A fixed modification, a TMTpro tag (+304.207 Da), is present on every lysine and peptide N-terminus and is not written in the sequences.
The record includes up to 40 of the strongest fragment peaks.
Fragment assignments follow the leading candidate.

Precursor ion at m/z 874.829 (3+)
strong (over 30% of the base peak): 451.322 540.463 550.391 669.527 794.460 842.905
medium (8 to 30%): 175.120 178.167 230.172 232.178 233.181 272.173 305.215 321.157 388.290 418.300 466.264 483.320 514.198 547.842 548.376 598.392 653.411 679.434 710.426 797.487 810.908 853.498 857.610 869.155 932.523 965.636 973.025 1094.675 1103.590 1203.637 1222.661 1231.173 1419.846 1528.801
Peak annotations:
451.32  y1
550.39  y2
679.43  y3
794.46  y4
466.26  y5²⁺
1203.64  y8
1528.80  y11
418.30  b1
965.64  b3
483.32  b3²⁺
1094.68  b4
547.84  b4²⁺
1419.85  b7
710.43  b7²⁺
869.16  parent-NH3³⁺
305.22  cleaved tag
Potential peptides:
1. IKDEPIDTGNHDEVK (confidence 99%)
Formula: C96[13C]21H191N23[15N]6O37; Share of listed intensity explained: 44%; Backbone bonds with an ion: 9 of 14; Protein: Nesprin-1 (Syne1, Q6ZWR6); Residues: 1150-1164; Protein's organism: Mus musculus

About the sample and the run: The sample was obtained from Mus musculus. Conditions of this sample: run type: fraction series; material: hippocampus; fraction: 40. The digesting enzyme was trypsin. Instrument: Orbitrap Exploris 480, HCD.